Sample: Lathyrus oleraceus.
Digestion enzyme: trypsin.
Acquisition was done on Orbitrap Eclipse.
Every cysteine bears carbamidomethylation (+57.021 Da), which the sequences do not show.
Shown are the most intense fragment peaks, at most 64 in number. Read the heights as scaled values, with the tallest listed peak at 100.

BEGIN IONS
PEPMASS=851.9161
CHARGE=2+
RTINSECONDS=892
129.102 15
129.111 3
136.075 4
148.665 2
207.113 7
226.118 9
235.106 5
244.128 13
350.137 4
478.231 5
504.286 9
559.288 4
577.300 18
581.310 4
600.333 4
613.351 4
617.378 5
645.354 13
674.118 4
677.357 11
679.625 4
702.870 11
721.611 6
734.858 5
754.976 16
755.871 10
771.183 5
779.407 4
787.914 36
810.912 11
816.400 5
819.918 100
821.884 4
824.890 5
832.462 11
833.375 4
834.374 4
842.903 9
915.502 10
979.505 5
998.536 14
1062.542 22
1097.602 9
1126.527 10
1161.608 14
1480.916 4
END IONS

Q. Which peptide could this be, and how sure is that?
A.
#1 AYDKVM[Oxidation]M[Oxidation]SQLSNRK [99%]

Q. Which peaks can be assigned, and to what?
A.
819.92 precursor-CH4SO++
1062.54 y9-CH4SO
577.30 b5
129.10 y1-H2O
1161.61 y10-CH4SO
645.35 y11-CH4SO++
702.87 y12-CH4SO++
832.46 y7
677.36 y11++
915.50 y8-CH4SO
1126.53 y9
504.29 y4
842.90 precursor-H2O++
207.11 a2
478.23 b4
816.40 y13++
617.38 y5
734.86 y12++
235.11 b2
979.51 y8
559.29 b5-H2O
350.14 b3
136.08 imm. Y

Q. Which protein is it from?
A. Uncharacterized protein (KIW84_030279, A0A9D5AZ73, Pisum sativum), residues 169 to 182.

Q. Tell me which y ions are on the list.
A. y4, y5, y7, y8, y9, y11, y12 and y13.